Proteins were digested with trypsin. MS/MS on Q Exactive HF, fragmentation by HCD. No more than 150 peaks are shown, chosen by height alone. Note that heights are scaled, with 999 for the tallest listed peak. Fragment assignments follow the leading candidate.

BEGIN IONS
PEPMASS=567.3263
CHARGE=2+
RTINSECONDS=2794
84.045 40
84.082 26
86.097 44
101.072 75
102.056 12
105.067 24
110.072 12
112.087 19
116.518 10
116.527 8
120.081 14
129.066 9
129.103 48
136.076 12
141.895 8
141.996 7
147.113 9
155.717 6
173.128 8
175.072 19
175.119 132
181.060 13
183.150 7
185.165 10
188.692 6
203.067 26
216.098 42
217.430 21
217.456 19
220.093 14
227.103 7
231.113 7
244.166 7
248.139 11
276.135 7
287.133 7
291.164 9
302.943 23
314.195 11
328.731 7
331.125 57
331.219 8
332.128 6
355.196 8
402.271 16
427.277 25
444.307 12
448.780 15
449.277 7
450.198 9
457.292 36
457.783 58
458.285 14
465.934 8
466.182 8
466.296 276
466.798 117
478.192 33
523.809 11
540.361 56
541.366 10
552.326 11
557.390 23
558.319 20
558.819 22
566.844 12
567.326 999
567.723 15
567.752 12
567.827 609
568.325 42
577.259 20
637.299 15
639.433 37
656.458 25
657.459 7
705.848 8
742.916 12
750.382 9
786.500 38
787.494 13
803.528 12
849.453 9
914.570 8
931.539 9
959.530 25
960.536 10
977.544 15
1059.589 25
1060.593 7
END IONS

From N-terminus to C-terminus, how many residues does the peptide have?
Its length is 9 residues.

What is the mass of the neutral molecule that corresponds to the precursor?
Using (m/z − 1.00728) × 2, the mass is 1132.638 Da.

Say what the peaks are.
y1 +R	175.119
y2 +R	331.219
y3 +I	444.307
y4 +I	557.390
y5 +V	656.458
y5^2	328.731
y6 +F	803.528
y6^2	402.271
y7^2 +Q	466.296
y8^2 +D	523.809
b2 +SD	203.067
b3 +Q	331.125
b4 +F	478.192
b5 +V	577.259
b8 +IIR	959.530
y2-17	314.195
y3-17	427.277
y4-17	540.361
y5-17	639.433
y6-17	786.500
y7-17	914.570
y7-17^2	457.783
a2	175.072
a4	450.198
a8	931.539
precursor-18^2	558.319
precursor-17^2	558.819
precursor^2	567.326
internal QF-28	248.139
internal QF	276.135
imm Q-17	84.045
imm L/I	86.097
imm Q	101.072
imm R-17	112.087
imm F	120.081
b3 iso1	332.128
y7-17^2 iso1	458.285
y7^2 iso1	466.798
y4-17 iso1	541.366
precursor^2 iso1	567.827
precursor^2 iso2	568.325
y5 iso1	657.459
b8 iso1	960.536

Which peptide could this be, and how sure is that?
SDQFVIIRR
ID confidence: very high, 99%
Apparently also in the isolation window: SQAPEKPLVISQMGSK (3+), giving y1 147.113, b2 216.098, b3 287.133, y6 637.299, y7 750.382, y8 849.453, y10 1059.589